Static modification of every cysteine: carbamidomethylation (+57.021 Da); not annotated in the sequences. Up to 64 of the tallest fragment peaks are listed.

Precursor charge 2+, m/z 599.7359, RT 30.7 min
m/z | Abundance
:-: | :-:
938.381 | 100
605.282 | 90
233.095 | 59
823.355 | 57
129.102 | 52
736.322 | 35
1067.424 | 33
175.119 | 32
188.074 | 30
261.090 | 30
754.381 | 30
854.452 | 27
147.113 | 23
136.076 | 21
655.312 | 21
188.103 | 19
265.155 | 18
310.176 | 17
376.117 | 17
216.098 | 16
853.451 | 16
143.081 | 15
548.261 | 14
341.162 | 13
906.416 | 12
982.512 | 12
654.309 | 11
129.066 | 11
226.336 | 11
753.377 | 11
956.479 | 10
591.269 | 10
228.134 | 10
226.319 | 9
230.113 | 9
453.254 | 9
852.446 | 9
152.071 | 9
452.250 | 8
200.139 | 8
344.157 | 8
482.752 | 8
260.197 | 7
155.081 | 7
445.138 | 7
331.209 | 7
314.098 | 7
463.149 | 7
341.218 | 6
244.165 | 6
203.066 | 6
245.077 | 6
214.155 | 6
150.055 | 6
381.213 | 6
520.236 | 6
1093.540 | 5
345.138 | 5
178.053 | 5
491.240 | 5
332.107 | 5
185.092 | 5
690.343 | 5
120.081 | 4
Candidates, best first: {"MEDSMGGCGVR": 0.99}
PTMs: only the fixed ones
Calculated mass: 1197.4577 Da
Precursor error: -0.3 ppm
Explained intensity: 47%
Bonds covered: 9 of 10
Source protein: Intracellular hyaluronan-binding protein 4 (Habp4, A1L1K8)
Measured neutral mass: 1197.457 Da
Order taken from the database: G9-V10
Explained peaks: y1 = 175.119, internal DS = 203.066, a2 = 233.095, internal ED = 245.077, b2 = 261.090, internal EDS-H2O = 314.098, y3 = 331.209, internal EDS = 332.107, b3 = 376.117, b4-H2O = 445.138, b4 = 463.149, y4 = 491.240, y5 = 548.261, y6 = 605.282, y7 = 736.322, y8 = 823.355, y9 = 938.381, y10 = 1067.424
Probable co-eluting peptide: NTQVVSDAAYK (2+, m/z 598.30): y1 = 147.113, b2 = 216.098, y2 = 310.176, b3 = 344.157, y3 = 381.213, y4 = 452.250, y6 = 654.309, y7 = 753.377, y8 = 852.446

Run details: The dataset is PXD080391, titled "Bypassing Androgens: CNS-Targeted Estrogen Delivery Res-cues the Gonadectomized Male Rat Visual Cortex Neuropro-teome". The sample was prepared from Rattus norvegicus. Recorded for this sample: strain: Brown Norway; material: visual cortex. Peptides were produced with trypsin as the protease. Tandem mass spectra were obtained on Orbitrap Exploris 480.